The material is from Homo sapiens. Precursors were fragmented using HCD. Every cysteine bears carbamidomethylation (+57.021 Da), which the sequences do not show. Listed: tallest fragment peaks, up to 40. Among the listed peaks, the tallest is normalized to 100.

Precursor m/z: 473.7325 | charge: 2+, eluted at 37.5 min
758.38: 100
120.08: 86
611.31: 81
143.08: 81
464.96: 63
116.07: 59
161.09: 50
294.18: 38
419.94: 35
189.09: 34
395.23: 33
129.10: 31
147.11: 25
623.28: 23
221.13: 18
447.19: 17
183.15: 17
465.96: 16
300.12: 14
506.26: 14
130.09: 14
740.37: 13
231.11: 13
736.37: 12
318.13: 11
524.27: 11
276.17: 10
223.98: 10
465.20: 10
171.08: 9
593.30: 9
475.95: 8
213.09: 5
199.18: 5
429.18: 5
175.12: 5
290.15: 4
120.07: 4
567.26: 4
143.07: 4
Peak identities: y6 at 758.38; immonium F at 120.08; y5 at 611.31; a2 at 161.09; y2 at 294.18; b2 at 189.09; y3 at 395.23; y1-H2O at 129.10; y1 at 147.11; int SET-H2O at 300.12; y4-H2O at 506.26; y1-NH3 at 130.09; y6-H2O at 740.37; int SET at 318.13; y4 at 524.27; y2-H2O at 276.17; int TFSE at 465.20; b2-H2O at 171.08; y5-H2O at 593.30
Possible peptides:
1. STFSETFK (prob. 99%)
Elemental formula: C43H63N9O15
Precursor error: +6.4 ppm
Cleavages seen: 6 of 7
Protein: Grainyhead-like protein 1 homolog (GRHL1, Q9NZI5)
Residues: 211-218
Species: Homo sapiens
Residues the ladder does not order: S1-T2